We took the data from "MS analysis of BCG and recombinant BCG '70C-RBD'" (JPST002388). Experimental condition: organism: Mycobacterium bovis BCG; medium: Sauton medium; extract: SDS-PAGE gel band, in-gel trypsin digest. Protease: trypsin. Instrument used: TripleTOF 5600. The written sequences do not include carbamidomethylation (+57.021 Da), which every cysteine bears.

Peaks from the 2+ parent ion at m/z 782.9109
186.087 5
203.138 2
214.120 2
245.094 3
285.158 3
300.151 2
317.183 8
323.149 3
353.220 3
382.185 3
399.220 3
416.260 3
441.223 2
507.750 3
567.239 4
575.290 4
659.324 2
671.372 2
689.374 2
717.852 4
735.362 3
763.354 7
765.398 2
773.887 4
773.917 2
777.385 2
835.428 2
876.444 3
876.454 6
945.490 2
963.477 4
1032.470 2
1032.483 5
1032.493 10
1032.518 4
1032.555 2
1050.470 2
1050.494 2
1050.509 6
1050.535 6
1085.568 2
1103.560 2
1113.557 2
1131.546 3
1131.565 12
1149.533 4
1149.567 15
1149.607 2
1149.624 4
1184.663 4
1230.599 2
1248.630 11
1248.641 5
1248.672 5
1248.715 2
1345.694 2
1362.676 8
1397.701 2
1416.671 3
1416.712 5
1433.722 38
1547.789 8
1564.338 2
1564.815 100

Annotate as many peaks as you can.
203.138 (y2 +AL), 317.183 (y3 +N), 416.260 (y4 +V), 689.374 (y7 +SSV), 186.087 (b2 +NA), 323.149 (b3 +H), 567.239 (b5 +PM(ox)), 763.354 (b7 +PV), 382.185 (b7++), 876.444 (b8 +L), 963.477 (b9 +S), 1050.509 (b10 +S), 1149.567 (b11 +V), 575.290 (b11++), 1248.641 (b12 +V), 1362.676 (b13 +N), 1433.722 (b14 +A), 300.151 (y3-NH3), 399.220 (y4-NH3), 671.372 (y7-H2O), 1032.493 (b10-H2O), 1085.568 (b11-CH4SO), 1131.565 (b11-H2O), 1230.599 (b12-H2O), 1345.694 (b13-NH3), 1416.712 (b14-NH3), 735.362 (a7), 773.917 (precursor-H2O++), 1564.815 (precursor), 214.120 (internal VN), 245.094 (internal PM(ox)), 285.158 (internal VNA), 441.223 (internal PM(ox)PV)

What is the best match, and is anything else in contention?
NAHPM(ox)PVLSSVVNAL
Posterior probability: 0.99

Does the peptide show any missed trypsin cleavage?
The peptide contains none.

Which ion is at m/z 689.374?
The peak at m/z 689.374 is y7: the last 7 residues (SSVVNAL), charge 1+.